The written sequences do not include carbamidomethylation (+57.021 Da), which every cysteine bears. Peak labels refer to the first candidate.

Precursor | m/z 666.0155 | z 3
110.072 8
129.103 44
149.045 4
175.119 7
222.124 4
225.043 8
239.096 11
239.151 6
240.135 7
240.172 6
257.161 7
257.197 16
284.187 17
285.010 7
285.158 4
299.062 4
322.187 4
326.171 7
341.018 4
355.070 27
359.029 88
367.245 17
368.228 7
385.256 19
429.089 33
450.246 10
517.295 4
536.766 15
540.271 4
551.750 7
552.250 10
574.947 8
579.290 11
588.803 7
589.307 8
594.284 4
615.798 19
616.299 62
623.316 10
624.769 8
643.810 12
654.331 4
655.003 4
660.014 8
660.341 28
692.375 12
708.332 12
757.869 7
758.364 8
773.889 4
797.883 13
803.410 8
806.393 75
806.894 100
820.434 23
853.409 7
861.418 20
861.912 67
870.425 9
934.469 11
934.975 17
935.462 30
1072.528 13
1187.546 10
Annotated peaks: 175.119 y1 | 322.187 y2 | 450.246 y3 | 579.290 y4 | 692.375 y5 | 820.434 y6 | 935.462 y7 | 1072.528 y8 | 536.766 y8++ | 1187.546 y9 | 594.284 y9++ | 643.810 y10++ | 708.332 y11++ | 757.869 y12++ | 806.393 y13++ | 870.425 y14++ | 934.469 y15++ | 623.316 y15+++ | 257.197 b2 | 129.103 b2++ | 385.256 b3 | 588.803 b10++ | 773.889 b13++ | 803.410 y6-NH3 | 797.883 y13-NH3++ | 861.418 y14-H2O++ | 861.912 y14-NH3++ | 240.172 b2-NH3 | 367.245 b3-H2O | 368.228 b3-NH3 | 660.014 precursor-H2O+++ | 660.341 precursor-NH3+++ | 257.161 internal KQ | 326.171 internal PVE | 540.271 internal PVEVD | 110.072 immonium H | 589.307 b10++ iso1 | 806.894 y13++ iso1 | 934.975 y15++ iso1
Candidate: KKQPVEVDHDQLEQFR - 0.99
Chemical formula: C87H138N26O28
Calculated monoisotopic mass: 1995.0174 Da
Explained intensity: 65%
Bonds covered: 15 of 15
From protein: Carbonic anhydrase 5B, mitochondrial (CA5B, Q9Y2D0)
Protein positions: 248-263
Measured neutral mass: 1995.025 Da
Order taken from the database: none

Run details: Sample origin: Homo sapiens. The data were collected using HCD fragmentation.